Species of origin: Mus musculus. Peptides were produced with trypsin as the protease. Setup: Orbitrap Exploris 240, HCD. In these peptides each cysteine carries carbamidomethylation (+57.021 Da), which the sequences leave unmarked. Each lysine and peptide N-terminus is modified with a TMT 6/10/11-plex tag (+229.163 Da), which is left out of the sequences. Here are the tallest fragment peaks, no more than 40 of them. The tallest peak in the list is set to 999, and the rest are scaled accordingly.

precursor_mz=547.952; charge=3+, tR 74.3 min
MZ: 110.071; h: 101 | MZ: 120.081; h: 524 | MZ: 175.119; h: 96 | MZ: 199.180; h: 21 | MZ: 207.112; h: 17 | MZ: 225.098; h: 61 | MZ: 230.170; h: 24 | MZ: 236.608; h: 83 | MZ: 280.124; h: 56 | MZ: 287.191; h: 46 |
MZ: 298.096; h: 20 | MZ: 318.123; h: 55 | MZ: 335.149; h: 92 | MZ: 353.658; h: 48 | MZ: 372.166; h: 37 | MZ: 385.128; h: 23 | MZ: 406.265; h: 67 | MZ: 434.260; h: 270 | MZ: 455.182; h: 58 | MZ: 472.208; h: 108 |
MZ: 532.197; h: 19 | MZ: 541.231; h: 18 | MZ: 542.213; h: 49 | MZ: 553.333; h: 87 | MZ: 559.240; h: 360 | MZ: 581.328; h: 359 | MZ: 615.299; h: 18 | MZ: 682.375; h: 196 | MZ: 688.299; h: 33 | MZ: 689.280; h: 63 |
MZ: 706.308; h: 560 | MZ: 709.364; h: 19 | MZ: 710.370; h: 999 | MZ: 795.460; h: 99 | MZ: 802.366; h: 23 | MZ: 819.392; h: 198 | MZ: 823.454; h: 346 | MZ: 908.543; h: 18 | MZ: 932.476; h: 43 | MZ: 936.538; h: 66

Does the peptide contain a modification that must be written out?
No, none.

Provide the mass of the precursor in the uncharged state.
1640.834 Da, found by subtracting 1.00728 from the m/z and multiplying the difference by 3.

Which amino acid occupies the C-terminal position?
R, that is, arginine.

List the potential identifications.
GFFELLFSHCR
Estimated probability: 99%
Alternative assignments: n/a

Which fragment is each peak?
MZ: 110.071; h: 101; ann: immonium H | MZ: 120.081; h: 524; ann: immonium F | MZ: 175.119; h: 96; ann: y1 | MZ: 199.180; h: 21; ann: ? | MZ: 207.112; h: 17; ann: ? | MZ: 225.098; h: 61; ann: int. SH | MZ: 230.170; h: 24; ann: tag ion | MZ: 236.608; h: 83; ann: y3++ | MZ: 280.124; h: 56; ann: y4++ | MZ: 287.191; h: 46; ann: b1 |
MZ: 298.096; h: 20; ann: int. HC | MZ: 318.123; h: 55; ann: y2-NH3 | MZ: 335.149; h: 92; ann: y2 | MZ: 353.658; h: 48; ann: y5++ | MZ: 372.166; h: 37; ann: int. FSH | MZ: 385.128; h: 23; ann: int. SHC | MZ: 406.265; h: 67; ann: a2 | MZ: 434.260; h: 270; ann: b2 | MZ: 455.182; h: 58; ann: y3-NH3 | MZ: 472.208; h: 108; ann: y3 |
MZ: 532.197; h: 19; ann: int. FSHC | MZ: 541.231; h: 18; ann: y4-H2O | MZ: 542.213; h: 49; ann: y4-NH3 | MZ: 553.333; h: 87; ann: a3 | MZ: 559.240; h: 360; ann: y4 | MZ: 581.328; h: 359; ann: b3 | MZ: 615.299; h: 18; ann: ? | MZ: 682.375; h: 196; ann: a4 | MZ: 688.299; h: 33; ann: y5-H2O | MZ: 689.280; h: 63; ann: y5-NH3 |
MZ: 706.308; h: 560; ann: y5 | MZ: 709.364; h: 19; ann: ? | MZ: 710.370; h: 999; ann: b4 | MZ: 795.460; h: 99; ann: a5 | MZ: 802.366; h: 23; ann: y6-NH3 | MZ: 819.392; h: 198; ann: y6 | MZ: 823.454; h: 346; ann: b5 | MZ: 908.543; h: 18; ann: a6 | MZ: 932.476; h: 43; ann: y7 | MZ: 936.538; h: 66; ann: b6